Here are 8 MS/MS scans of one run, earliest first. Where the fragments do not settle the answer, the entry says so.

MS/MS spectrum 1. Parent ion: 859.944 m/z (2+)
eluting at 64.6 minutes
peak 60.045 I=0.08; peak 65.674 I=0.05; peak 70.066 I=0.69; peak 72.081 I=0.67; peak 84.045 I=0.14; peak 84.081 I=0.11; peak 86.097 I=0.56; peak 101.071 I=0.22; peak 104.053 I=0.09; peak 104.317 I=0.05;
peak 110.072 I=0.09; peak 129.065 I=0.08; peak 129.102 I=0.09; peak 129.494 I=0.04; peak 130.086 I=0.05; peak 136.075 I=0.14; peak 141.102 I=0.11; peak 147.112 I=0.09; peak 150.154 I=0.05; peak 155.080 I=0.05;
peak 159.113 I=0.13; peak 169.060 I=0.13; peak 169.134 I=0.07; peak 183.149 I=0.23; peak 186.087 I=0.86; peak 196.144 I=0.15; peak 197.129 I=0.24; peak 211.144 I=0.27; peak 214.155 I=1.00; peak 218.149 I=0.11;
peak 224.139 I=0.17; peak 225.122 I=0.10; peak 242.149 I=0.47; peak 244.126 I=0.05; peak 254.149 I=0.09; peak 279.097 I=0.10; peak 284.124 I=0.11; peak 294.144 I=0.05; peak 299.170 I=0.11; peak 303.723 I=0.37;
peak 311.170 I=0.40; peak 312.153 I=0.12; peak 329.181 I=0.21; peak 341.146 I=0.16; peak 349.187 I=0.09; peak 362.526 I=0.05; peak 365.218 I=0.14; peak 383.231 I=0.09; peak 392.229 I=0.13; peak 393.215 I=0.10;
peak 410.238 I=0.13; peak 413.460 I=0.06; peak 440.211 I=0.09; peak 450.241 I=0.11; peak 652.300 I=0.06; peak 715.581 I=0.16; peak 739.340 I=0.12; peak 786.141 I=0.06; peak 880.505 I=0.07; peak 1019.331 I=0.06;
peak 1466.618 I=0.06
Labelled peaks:
147.112 → y1
218.149 → y2
349.187 → y3
450.241 → y4
739.340 → y7
242.149 → b2
329.181 → b3
129.102 → y1-18
130.086 → y1-17
224.139 → b2-18
225.122 → b2-17
311.170 → b3-18
312.153 → b3-17
410.238 → b4-18
101.071 → a1
214.155 → a2
155.080 → internal GP
244.126 → internal SVG
254.149 → internal VGP
284.124 → internal PAD
341.146 → internal GPAD
60.045 → immonium S
70.066 → immonium P
72.081 → immonium V
84.045 → immonium Q-17
84.081 → immonium K-17
86.097 → immonium L/I
104.053 → immonium M
Proposed sequence: QISVGPADVISAMTMAK
Estimated confidence: probable, 90%
Other possibilities: none

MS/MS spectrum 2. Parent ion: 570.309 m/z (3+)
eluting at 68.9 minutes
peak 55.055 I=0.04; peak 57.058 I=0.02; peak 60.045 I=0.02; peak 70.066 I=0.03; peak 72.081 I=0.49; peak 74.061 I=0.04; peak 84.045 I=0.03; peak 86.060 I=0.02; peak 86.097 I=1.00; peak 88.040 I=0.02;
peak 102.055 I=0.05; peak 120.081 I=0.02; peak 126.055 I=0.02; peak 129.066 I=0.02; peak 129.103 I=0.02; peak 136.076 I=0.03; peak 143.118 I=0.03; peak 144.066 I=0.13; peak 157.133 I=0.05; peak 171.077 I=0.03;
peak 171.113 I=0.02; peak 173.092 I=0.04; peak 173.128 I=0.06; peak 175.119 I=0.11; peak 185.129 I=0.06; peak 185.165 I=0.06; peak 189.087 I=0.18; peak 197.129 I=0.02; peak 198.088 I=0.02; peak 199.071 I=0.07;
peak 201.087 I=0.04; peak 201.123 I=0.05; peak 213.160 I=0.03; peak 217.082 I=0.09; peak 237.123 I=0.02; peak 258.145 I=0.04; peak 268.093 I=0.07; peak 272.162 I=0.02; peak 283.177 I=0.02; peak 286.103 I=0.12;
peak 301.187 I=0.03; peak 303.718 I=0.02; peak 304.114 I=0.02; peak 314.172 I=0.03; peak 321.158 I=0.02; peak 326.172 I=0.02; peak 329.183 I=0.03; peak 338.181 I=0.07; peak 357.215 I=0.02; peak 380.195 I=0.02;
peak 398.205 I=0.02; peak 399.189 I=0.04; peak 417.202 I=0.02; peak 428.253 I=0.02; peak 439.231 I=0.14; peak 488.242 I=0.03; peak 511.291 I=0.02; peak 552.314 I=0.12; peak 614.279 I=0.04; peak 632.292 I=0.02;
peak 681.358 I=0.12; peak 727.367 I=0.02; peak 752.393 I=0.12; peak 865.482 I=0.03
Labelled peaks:
175.119 → y1
338.181 → y2
439.231 → y3
552.314 → y4
681.358 → y5
752.393 → y6
865.482 → y7
217.082 → b2
304.114 → b3
417.202 → b4
488.242 → b5
632.292 → b7
321.158 → y2-17
199.071 → b2-18
286.103 → b3-18
399.189 → b4-18
614.279 → b7-18
727.367 → b8-18
88.040 → a1
189.087 → a2
143.118 → internal GI-28
157.133 → internal LA-28
171.113 → internal GI
173.092 → internal AE-28
173.128 → internal SL-28
185.129 → internal LA
185.165 → internal IV-28
201.087 → internal AE
201.123 → internal SL
213.160 → internal IV
258.145 → internal SGI
272.162 → internal SLA
314.172 → internal LAE
329.183 → internal LASG
357.215 → internal SGIV
60.045 → immonium S
72.081 → immonium V
74.061 → immonium T
84.045 → immonium E-18
86.097 → immonium L/I
102.055 → immonium E
136.076 → immonium Y
Proposed sequence: DTSLASGIVLAELTYR
Estimated confidence: confident, 99%
Other possibilities: none

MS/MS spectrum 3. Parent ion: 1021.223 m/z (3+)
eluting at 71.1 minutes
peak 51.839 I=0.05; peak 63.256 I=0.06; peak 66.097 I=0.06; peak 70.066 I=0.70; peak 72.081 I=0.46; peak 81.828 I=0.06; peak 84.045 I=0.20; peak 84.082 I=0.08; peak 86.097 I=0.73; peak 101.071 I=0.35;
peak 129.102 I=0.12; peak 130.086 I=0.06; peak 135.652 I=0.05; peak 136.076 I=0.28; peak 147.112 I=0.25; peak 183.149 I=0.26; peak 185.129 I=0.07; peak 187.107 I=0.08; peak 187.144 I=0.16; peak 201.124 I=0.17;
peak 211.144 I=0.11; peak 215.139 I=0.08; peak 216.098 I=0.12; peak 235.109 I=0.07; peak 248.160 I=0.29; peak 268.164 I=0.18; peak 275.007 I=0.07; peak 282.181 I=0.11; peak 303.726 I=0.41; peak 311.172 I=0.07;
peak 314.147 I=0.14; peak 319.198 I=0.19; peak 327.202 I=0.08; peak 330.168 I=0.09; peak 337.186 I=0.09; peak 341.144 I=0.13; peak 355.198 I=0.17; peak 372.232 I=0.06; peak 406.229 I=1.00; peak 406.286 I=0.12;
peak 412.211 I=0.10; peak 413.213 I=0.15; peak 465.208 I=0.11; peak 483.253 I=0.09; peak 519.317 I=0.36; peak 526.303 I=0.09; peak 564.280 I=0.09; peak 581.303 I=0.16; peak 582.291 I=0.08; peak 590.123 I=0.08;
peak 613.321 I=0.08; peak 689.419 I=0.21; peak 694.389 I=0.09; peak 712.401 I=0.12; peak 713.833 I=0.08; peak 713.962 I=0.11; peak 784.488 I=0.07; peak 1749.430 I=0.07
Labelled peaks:
147.112 → y1
248.160 → y2
319.198 → y3
406.229 → y4
519.317 → y5
689.419 → y7
201.124 → b2
712.401 → b7
129.102 → y1-18
130.086 → y1-17
282.181 → b3-18
694.389 → b7-18
183.149 → internal PL-28
185.129 → internal LA
187.107 → internal SV
211.144 → internal PL
216.098 → internal SQ
235.109 → internal YA
268.164 → internal PLG
314.147 → internal GQQ
330.168 → internal VTE
355.198 → internal IGSP
413.213 → internal VGQQ
483.253 → internal PLGSQ
70.066 → immonium P
72.081 → immonium V
84.045 → immonium E-18
84.082 → immonium K-17
86.097 → immonium L/I
101.071 → immonium Q
136.076 → immonium Y
Proposed sequence: ISVGQQVLAIGSPLGSQYASSVTEGIISATK
Estimated confidence: probable, 90%
Other possibilities: none

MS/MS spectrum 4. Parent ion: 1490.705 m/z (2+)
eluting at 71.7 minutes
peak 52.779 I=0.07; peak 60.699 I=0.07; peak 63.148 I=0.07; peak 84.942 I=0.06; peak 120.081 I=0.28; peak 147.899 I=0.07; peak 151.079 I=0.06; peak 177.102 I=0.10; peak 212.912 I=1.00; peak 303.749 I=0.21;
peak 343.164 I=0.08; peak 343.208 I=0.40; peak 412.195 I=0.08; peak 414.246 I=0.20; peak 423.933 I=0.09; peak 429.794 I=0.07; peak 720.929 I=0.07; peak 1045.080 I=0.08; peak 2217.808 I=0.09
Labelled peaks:
343.208 → y3
414.246 → y4
120.081 → immonium F
Proposed sequence: EAGFEELNDLFAGPSAVAFSNDDAVAPAR
Estimated confidence: possible, 60%
Other possibilities: none

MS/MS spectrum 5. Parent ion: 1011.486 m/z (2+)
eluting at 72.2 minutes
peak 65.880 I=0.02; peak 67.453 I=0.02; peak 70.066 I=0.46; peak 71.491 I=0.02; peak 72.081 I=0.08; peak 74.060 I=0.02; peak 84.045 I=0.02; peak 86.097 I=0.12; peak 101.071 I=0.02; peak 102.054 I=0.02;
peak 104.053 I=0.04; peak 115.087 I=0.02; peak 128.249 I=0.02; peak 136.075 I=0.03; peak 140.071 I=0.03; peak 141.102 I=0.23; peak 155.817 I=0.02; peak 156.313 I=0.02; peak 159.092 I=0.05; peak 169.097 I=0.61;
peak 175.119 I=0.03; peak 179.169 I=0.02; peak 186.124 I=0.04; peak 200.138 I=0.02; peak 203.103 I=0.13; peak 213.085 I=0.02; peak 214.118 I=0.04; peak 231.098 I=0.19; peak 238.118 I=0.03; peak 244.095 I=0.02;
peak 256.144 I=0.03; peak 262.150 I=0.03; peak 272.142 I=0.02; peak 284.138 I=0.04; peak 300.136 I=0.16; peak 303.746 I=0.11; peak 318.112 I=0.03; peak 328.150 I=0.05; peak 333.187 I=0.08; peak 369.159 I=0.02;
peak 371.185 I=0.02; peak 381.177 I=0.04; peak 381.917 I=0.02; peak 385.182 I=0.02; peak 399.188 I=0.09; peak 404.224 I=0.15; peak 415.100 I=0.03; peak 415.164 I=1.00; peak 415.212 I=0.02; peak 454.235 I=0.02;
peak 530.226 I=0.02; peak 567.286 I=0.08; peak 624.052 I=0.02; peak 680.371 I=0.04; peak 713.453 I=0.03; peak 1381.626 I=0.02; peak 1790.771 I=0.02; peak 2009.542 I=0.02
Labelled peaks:
175.119 → y1
262.150 → y2
333.187 → y3
404.224 → y4
567.286 → y5
680.371 → y6
231.098 → b2
328.150 → b3
399.188 → b4
530.226 → b5
213.085 → b2-18
381.177 → b4-18
74.060 → a1
203.103 → a2
300.136 → internal PAM
318.112 → internal AMD
415.164 → internal PAMD
70.066 → immonium P
84.045 → immonium E-18
86.097 → immonium L/I
102.054 → immonium E
104.053 → immonium M
136.075 → immonium Y
159.092 → immonium W
Proposed sequence: TEPAMDPWTEALLYAASR
Estimated confidence: confident, 99%
Other possibilities: none

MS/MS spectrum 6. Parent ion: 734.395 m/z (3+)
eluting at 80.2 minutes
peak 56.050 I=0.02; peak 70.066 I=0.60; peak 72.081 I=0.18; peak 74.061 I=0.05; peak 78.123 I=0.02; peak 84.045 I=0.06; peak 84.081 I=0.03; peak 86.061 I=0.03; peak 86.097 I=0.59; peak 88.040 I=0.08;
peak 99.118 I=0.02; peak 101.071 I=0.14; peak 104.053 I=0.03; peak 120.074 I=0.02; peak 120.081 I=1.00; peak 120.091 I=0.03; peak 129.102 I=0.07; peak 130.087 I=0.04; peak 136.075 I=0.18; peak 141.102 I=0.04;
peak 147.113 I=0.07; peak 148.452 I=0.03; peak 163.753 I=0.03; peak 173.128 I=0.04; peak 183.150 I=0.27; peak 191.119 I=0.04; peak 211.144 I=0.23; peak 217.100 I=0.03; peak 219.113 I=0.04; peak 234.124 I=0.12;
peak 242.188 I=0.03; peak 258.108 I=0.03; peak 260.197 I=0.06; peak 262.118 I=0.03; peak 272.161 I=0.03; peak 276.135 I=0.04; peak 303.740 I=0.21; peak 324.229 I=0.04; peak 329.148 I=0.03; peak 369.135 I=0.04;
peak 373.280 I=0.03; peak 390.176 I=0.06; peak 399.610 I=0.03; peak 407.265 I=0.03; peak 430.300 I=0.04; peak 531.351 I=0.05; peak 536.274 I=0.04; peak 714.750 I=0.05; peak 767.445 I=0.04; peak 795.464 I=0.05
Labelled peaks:
147.113 → y1
74.061 → y1(2+)
260.197 → y2
373.280 → y3
430.300 → y4
531.351 → y5
795.464 → y7
262.118 → b2
390.176 → b3
129.102 → y1-18
130.087 → y1-17
242.188 → y2-18
234.124 → a2
183.150 → internal PL-28
191.119 → internal FA-28
211.144 → internal PL
219.113 → internal FA
258.108 → internal QE
272.161 → internal TGL
276.135 → internal FQ
324.229 → internal PLL
329.148 → internal QEA
70.066 → immonium P
84.045 → immonium E-18
84.081 → immonium K-17
86.097 → immonium L/I
101.071 → immonium Q
120.081 → immonium F
136.075 → immonium Y
Proposed sequence: NFQEAGFAFAPLLTYTGLIK
Estimated confidence: probable, 90%
Other possibilities: none

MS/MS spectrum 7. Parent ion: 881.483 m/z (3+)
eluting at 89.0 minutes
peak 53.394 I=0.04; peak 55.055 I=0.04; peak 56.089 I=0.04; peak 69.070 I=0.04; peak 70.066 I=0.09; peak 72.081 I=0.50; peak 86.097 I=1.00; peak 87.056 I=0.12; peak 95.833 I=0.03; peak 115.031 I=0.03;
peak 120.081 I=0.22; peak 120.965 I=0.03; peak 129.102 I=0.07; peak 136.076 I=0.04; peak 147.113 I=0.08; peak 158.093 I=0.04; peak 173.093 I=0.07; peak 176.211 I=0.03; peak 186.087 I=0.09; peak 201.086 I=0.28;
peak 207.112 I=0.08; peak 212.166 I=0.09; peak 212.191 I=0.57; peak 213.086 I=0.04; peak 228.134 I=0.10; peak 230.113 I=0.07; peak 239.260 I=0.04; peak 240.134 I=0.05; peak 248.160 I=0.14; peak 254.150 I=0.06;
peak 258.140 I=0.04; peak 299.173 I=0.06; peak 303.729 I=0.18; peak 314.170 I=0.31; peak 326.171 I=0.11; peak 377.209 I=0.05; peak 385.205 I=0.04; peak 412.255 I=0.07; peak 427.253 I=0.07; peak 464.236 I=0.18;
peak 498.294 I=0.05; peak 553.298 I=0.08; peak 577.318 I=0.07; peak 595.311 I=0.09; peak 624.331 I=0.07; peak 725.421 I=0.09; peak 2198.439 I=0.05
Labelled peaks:
147.113 → y1
248.160 → y2
377.209 → y3
464.236 → y4
577.318 → y5
201.086 → b2
314.170 → b3
427.253 → b4
498.294 → b5
725.421 → b7
129.102 → y1-18
595.311 → b6-17
173.093 → a2
158.093 → internal AN-28
186.087 → internal AN
213.086 → internal PD
228.134 → internal NL
299.173 → internal LAN
326.171 → internal LPD
385.205 → internal GDLV
412.255 → internal LLAN
553.298 → internal PDLIN
624.331 → internal PDLINA
70.066 → immonium P
72.081 → immonium V
86.097 → immonium L/I
87.056 → immonium N
120.081 → immonium F
Proposed sequence: AELLANLPDLINAVSFGDLVLSETK
Estimated confidence: probable, 90%
Other possibilities: none

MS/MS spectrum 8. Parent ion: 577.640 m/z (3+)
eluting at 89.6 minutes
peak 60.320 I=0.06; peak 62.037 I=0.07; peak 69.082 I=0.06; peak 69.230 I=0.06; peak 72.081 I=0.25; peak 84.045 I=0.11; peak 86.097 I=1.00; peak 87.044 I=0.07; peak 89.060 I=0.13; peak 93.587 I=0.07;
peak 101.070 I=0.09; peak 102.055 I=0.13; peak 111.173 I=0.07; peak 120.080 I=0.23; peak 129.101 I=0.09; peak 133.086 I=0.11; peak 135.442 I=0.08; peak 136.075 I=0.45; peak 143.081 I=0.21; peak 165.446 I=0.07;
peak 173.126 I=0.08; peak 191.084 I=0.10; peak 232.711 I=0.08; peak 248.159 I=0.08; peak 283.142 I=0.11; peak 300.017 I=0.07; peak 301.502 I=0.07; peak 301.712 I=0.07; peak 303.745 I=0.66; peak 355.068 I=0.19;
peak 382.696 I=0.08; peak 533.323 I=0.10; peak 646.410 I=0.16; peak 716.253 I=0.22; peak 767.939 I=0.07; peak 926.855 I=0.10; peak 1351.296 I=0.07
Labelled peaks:
248.159 → y2
533.323 → y5
646.410 → y6
129.101 → y1-18
191.084 → a2
72.081 → immonium V
84.045 → immonium E-18
86.097 → immonium L/I
101.070 → immonium Q
102.055 → immonium E
120.080 → immonium F
136.075 → immonium Y
Proposed sequence: SMQSVFYEILTALTK
Estimated confidence: possible, 60%
Other possibilities: none

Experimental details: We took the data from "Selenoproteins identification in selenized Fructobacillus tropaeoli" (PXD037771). The specimen is from Fructobacillus tropaeoli. Sample details: strain: CRL 2034; material: cell-free extract; medium: MRSf; time: 24 h growth; extract: size-exclusion chromatography selenium peak fraction, trypsin digest. Cleaved with trypsin. Setup: Q Exactive HF, HCD.